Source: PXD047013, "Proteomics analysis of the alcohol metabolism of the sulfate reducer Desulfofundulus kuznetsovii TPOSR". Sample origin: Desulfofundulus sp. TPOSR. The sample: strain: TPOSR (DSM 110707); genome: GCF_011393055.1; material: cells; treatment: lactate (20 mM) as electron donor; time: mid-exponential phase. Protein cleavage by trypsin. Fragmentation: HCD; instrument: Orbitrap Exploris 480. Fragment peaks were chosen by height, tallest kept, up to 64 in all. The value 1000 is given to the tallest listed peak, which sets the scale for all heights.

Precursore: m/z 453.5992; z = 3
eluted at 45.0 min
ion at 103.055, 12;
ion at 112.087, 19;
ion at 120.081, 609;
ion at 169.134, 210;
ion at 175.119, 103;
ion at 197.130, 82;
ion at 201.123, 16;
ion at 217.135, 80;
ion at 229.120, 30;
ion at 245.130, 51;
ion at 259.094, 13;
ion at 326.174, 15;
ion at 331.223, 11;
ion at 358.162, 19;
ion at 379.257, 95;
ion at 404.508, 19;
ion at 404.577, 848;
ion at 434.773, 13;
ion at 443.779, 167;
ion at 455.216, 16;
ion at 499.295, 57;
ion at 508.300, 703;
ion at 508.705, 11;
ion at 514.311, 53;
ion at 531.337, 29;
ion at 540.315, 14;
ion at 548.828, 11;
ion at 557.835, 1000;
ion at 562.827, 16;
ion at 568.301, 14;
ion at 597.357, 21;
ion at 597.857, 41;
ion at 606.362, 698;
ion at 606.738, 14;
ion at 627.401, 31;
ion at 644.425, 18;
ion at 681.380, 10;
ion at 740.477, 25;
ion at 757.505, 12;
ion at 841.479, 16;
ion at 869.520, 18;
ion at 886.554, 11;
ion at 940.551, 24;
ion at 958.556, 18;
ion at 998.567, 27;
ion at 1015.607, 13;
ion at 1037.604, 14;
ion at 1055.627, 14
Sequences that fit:
1. FPVEELLSLRR (0.99)
Matched intensity: 96%
Bond coverage: 9 of 10
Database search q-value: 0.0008
Stretches of unproven order: S8-L9
Assignments: 557.835 (y(9) 2+) | 404.577 (y(10) 3+) | 508.300 (y(8) 2+) | 606.362 (y(10) 2+) | 120.081 (imm F) | 169.134 (internal PV-CO) | 443.779 (y(7) 2+) | 175.119 (y(1)) | 379.257 (y(6) 2+) | 197.130 (internal PV) | 217.135 (a(2)) | 499.295 (y(8)-H2O 2+) | 514.311 (y(4)-NH3) | 245.130 (b(2)) | 627.401 (y(5)-NH3) | 229.120 (internal VE) | 531.337 (y(4)) | 998.567 (y(8)-NH3) | 740.477 (y(6)-NH3) | 597.357 (y(10)-H2O 2+) | 358.162 (internal VEE) | 112.087 (imm R-NH3) | 869.520 (y(7)-NH3) | 644.425 (y(5)) | 201.123 (internal LS) | 455.216 (internal PVEE) | 326.174 (internal PVE) | 568.301 (internal PVEEL) | 434.773 (y(7)-H2O 2+) | 259.094 (internal EE) | 757.505 (y(6)) | 548.828 (y(9)-H2O 2+) | 886.554 (y(7)) | 331.223 (y(2)) | 681.380 (internal PVEELL)